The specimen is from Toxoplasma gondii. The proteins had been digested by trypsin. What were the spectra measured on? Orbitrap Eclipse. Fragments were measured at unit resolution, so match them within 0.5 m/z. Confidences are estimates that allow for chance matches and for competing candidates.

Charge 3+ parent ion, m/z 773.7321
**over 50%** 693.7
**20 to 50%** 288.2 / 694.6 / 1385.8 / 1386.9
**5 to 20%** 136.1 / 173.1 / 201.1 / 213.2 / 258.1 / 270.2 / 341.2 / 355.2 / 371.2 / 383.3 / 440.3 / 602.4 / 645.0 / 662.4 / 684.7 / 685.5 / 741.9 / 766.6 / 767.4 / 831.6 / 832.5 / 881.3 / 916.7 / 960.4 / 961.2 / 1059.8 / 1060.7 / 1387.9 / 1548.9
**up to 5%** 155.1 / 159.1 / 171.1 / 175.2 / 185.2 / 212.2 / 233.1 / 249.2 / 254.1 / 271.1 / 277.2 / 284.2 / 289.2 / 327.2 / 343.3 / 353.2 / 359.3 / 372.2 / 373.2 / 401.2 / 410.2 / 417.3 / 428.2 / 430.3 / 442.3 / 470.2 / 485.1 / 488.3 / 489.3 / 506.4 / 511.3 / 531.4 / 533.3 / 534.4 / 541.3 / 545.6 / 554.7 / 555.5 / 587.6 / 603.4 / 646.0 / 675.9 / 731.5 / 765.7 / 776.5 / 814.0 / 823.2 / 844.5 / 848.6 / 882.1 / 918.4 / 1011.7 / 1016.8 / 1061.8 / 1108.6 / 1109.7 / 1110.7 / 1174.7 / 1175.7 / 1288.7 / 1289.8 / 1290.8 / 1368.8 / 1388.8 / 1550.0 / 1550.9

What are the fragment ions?
175.2 (y_1 +R), 417.3 (y_3 +EL), 602.4 (y_5 +GK), 731.5 (y_6 +E), 844.5 (y_7 +L), 1059.8 (y_9 +NT), 1174.7 (y_10 +D), 1288.7 (y_11 +N), 645.0 (y_11++), 1385.8 (y_12 +P), 693.7 (y_12++), 1548.9 (y_13 +Y), 831.6 (y_14++ +L), 881.3 (y_15++ +V), 960.4 (y_17++ +SA), 201.1 (b_2 +AE), 401.2 (b_4 +SI), 488.3 (b_5 +S), 383.3 (b_4-H2O), 470.2 (b_5-H2O), 541.3 (b_6-H2O), 173.1 (a_2), 270.2 (b_3-H2O or y_2-H2O), 288.2 (y_2 or b_3), 136.1 (Imm-Y), 603.4 (y_5 isotope), 1175.7 (y_10 isotope), 1289.8 (y_11 isotope), 1386.9 (y_12 isotope), 1550.0 (y_13 isotope)

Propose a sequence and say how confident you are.
AESISAVLYPNDNTLEGKELR (prob. 98%)

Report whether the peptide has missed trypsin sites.
The sequence shows 1: after K18.